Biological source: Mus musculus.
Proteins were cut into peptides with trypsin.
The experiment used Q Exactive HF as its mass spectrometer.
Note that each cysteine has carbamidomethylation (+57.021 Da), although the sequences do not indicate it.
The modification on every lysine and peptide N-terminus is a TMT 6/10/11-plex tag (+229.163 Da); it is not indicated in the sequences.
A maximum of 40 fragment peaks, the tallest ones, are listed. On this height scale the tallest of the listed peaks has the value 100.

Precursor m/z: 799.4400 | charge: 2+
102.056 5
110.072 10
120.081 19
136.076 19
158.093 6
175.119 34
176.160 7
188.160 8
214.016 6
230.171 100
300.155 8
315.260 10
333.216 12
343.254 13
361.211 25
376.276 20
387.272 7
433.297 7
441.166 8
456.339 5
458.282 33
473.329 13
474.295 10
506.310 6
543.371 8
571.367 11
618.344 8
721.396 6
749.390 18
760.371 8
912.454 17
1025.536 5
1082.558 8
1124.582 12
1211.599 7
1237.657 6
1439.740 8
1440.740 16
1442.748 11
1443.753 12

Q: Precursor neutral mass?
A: 1596.865 Da, the result of (m/z minus 1.00728) times 2.

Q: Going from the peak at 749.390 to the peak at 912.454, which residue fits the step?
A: With a residue mass of 163.063, tyrosine (Y) matches the gap of 163.064.

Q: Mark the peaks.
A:
y1+ +R: 175.119
y3+ +IV: 387.272
y10+: 1124.582
y11+ +I: 1237.657
b1+ +M: 361.211
b2+ +I: 474.295
b4+ +SG: 618.344
b5+ +M: 749.390
b6+ +Y: 912.454
b7+ +L: 1025.536
b8+ +G: 1082.558
b9+ +E: 1211.599
y1-NH3+: 158.093
a1+: 333.216
a5+: 721.396
internal LGE: 300.155
imm(E): 102.056
imm(Y): 136.076
tag ion: 230.171

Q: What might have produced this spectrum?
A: MISGMYLGEIVR - 99%

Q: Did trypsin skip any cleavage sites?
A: None.